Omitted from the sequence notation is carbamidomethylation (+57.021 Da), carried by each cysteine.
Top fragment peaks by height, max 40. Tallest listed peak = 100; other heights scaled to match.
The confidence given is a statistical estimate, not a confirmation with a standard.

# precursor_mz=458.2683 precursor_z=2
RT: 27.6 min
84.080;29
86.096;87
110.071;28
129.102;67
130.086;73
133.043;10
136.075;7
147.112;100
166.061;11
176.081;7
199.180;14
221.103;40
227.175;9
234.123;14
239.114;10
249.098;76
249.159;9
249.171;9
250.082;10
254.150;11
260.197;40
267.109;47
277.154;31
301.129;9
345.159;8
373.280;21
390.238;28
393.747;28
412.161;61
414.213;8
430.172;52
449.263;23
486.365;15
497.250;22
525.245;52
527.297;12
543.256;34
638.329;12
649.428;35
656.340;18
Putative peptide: EHYILIK
Probability: 0.99
Error: -0.6 ppm; Share of listed intensity explained: 88%; Cleavages seen: 6 of 6; Taxon: Prevotella intermedia; Measured neutral mass: 914.522 Da
Peak annotations:
m/z 147.112: y1
m/z 260.197: y2
m/z 373.280: y3
m/z 486.365: y4
m/z 649.428: y5
m/z 393.747: y6^2
m/z 267.109: b2
m/z 430.172: b3
m/z 543.256: b4
m/z 656.340: b5
m/z 129.102: y1-18
m/z 130.086: y1-17
m/z 249.098: b2-18
m/z 412.161: b3-18
m/z 525.245: b4-18
m/z 638.329: b5-18
m/z 239.114: a2
m/z 449.263: prec-18^2
m/z 199.180: int. IL-28
m/z 227.175: int. IL
m/z 249.159: int. YI-28
m/z 277.154: int. YI
m/z 301.129: int. HY
m/z 390.238: int. YIL
m/z 414.213: int. HYI
m/z 527.297: int. HYIL
m/z 84.080: K-17 immonium
m/z 86.096: L/I immonium
m/z 110.071: H immonium
m/z 136.075: Y immonium

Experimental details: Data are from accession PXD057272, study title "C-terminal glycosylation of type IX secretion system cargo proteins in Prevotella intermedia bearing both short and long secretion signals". Organism of origin: Prevotella intermedia ATCC 25611 = DSM 20706. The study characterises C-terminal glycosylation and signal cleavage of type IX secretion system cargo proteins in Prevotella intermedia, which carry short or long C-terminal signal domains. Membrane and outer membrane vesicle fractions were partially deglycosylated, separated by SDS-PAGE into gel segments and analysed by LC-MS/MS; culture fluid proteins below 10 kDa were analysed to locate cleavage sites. The proteins underwent trypsin digestion. Mass spectrometer used: Orbitrap Fusion Lumos.